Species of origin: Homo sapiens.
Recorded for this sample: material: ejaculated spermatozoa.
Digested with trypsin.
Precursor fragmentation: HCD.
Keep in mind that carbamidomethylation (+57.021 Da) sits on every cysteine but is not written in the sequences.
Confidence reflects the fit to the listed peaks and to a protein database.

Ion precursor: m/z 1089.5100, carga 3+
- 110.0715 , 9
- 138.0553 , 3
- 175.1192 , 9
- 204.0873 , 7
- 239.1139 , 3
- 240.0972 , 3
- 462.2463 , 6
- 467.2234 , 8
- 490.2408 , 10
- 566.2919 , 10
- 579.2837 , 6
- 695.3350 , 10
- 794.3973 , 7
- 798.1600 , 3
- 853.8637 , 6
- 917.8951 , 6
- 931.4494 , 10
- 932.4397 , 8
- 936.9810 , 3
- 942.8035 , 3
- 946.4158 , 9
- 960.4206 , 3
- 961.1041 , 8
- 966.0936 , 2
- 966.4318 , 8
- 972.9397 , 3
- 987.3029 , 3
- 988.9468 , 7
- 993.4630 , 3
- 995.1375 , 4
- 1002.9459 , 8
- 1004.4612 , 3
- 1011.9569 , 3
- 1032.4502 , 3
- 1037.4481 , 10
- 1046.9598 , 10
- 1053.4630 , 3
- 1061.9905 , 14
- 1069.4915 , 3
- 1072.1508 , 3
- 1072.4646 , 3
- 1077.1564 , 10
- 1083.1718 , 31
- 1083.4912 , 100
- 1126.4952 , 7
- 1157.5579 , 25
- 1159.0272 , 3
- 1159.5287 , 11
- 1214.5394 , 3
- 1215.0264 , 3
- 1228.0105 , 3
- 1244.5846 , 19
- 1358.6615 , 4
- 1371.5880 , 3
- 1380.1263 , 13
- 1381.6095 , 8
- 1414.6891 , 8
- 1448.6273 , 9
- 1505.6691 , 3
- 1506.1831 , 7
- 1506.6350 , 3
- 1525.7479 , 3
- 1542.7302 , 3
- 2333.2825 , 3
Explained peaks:
1083.49 → precursor-NH3 3+
1083.17 → precursor-H2O 3+
1157.56 → y(9)
1244.58 → y(10)
1061.99 → y(18) 2+
1380.13 → y(24) 2+
1159.53 → y(20) 2+ 13C
566.29 → y(4)
490.24 → b(4)-NH3
695.34 → y(5)
931.45 → y(7)
946.42 → b(17)-NH3 2+
110.07 → immonium H
175.12 → y(1)
467.22 → y(3)
1414.69 → y(12)
1002.95 → b(18)-NH3 2+
794.40 → y(6)
1126.50 → b(10)-NH3
917.90 → b(16)-NH3 2+
853.86 → b(15)-NH3 2+
579.28 → y(9) 2+
993.46 → y(17) 2+
1214.54 → y(21)-NH3 2+
1542.73 → y(13)
1053.46 → y(18)-NH3 2+
240.10 → b(2)-NH3
1371.59 → y(24)-NH3 2+
1159.03 → y(20) 2+
239.11 → b(2)-H2O
Sequences that fit:
#1 QQLHGQEQGHHGQEEQGLSPEHVEVYER picked at isotope +1	fairly high
Mods: none | Elemental formula: C137H205N45O49 | Intensity explained: 69% | Observed mass: 3265.508 Da (M+1 peak) | Order taken from the database: Q1-H4, G5-Q8, G9-H10, G12-E15, G17-L18, P20-E21, Y26-E27